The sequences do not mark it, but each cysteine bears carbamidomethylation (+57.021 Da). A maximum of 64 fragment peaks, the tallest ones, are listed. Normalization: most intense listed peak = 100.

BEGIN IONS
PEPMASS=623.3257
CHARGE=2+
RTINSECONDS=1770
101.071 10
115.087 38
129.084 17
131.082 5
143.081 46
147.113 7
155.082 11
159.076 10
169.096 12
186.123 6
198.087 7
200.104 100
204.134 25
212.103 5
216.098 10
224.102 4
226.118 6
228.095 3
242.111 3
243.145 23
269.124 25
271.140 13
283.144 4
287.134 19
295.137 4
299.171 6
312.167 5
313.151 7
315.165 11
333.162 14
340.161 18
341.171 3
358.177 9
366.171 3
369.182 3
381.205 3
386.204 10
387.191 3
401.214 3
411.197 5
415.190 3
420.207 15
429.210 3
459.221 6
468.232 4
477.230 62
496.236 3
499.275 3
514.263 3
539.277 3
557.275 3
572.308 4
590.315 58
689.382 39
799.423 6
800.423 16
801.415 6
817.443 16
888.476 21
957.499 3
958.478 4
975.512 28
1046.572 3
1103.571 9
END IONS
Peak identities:
ion	m/z
y1 +K	147.113
y2 +G	204.134
y4 +SE	420.207
y5 +G	477.230
y6 +L	590.315
y7 +V	689.382
y8 +Q	817.443
y9 +A	888.476
y10 +S	975.512
y12 +GA	1103.571
b2 +AA	143.081
b3 +G	200.104
b4 +A	271.140
b6 +SA	429.210
y2-H2O	186.123
y3-H2O	315.165
y5-H2O	459.221
y6-H2O	572.308
y8-NH3	800.423
y10-H2O	957.499
y10-NH3	958.478
b5-H2O	340.161
b6-H2O	411.197
a2	115.087
a4	243.145
a6	401.214
int AS-CO	131.082
int AS	159.076
int GAS-H2O	198.087
int GAS	216.098
int SAQ-H2O	269.124
int SAQ	287.134
int AQV	299.171
int SAQV	386.204
int LGSE	387.191
immonium Q	101.071
Candidates, best first:
1. AAGASAQVLGSEGK (99%)
Modifications: none; Molecular formula: C51H88N16O20; Calculated monoisotopic mass: 1244.6361 Da; Intensity explained: 82%; Bonds covered: 11 of 13; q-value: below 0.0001; Taxon: Streptococcus pneumoniae

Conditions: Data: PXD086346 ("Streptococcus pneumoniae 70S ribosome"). The sample analysed here came from Streptococcus pneumoniae TIGR4. Purified 70S ribosomes were lysed in LDS buffer with nuclease. 20 µg of protein was run partway into a 10% Bis-Tris gel and Coomassie stained. Each lane was cut into three slices and digested with trypsin. LC-MS/MS on a Q Exactive HF. Conditions of this sample: strain: TIGR4; material: purified 70S ribosome; genotype: wild type; extract: in-gel trypsin digest, three gel slices. The digest was prepared with trypsin. The measurements were made on Q Exactive HF.